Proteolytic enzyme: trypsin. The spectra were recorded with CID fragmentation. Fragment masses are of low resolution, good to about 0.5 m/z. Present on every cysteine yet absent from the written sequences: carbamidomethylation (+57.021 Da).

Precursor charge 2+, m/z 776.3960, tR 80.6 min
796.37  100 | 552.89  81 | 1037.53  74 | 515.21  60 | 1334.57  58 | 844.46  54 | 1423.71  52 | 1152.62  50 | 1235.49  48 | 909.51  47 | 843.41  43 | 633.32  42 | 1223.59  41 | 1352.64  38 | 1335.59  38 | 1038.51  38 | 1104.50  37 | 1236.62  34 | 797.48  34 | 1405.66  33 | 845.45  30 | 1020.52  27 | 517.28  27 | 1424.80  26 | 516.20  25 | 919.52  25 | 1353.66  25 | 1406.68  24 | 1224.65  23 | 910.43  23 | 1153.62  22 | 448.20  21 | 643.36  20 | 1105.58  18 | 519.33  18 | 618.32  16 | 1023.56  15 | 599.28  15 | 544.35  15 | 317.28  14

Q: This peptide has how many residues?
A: Number of residues: 14.

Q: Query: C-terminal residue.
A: Lysine (K)

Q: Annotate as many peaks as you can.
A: y(3) (317.28); y(4) (448.20); b(5) (515.21); b(5) M+1 (516.20); b(9) 2+ (517.28); y(5) (519.33); b(10) 2+ (552.89); b(11) 2+ (618.32); y(6) (633.32); b(6) (643.36); y(7) (796.37); y(7) M+1 (797.48); y(8) (909.51); y(8) M+1 (910.43); b(8) (919.52); y(9)-NH3 (1020.52); y(9) (1037.53); y(9) M+1 (1038.51); b(10) (1104.50); b(10) M+1 (1105.58); y(10) (1152.62); y(10) M+1 (1153.62); y(11) (1223.59); y(11) M+1 (1224.65); b(11) (1235.49); b(11) M+1 (1236.62); b(12) (1334.57); b(12) M+1 (1335.59); y(12) (1352.64); y(12) M+1 (1353.66); b(13) (1405.66); y(13) (1423.71); y(13) M+1 (1424.80)

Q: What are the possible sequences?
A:
1) KAEADQIYNAMVAK | 99%

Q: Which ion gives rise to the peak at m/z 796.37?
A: The peak at m/z 796.37 is the ion y(7), which here means the last 7 residues (YNAMVAK), charge 1+.